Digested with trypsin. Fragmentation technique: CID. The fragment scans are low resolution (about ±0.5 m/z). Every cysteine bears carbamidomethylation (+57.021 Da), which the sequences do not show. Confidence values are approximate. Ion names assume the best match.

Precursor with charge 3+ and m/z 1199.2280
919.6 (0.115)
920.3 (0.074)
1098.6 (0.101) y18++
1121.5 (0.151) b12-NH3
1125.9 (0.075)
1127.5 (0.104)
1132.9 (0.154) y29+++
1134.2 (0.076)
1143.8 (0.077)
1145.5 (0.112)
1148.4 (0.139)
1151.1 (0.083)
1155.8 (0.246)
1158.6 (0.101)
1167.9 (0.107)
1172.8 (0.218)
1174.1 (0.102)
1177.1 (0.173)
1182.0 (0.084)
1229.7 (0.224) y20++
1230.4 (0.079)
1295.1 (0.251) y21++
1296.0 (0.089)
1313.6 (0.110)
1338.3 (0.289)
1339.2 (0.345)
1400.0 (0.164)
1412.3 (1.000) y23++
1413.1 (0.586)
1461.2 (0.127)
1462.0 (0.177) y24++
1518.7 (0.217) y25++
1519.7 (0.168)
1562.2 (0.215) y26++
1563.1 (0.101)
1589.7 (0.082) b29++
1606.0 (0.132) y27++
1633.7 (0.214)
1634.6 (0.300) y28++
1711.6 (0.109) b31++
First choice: AGAEGSSNVFSMFDQTQIQEFKEAFTVIDQN[Deamidated]R
Posterior probability: 0.25
Runners-up: AGAEGSSNVFSMFDQTQ[Deamidated]IQEFKEAFTVIDQNR, 0.25; AGAEGSSNVFSMFDQ[Deamidated]TQIQEFKEAFTVIDQNR, 0.15; AGAEGSSNVFSMFDQTQIQEFKEAFTVIDQ[Deamidated]NR, 0.15; another sequence or form, 0.20
Too few site-determining ions to place the modification firmly.
Precursor neutral mass: 3594.662 Da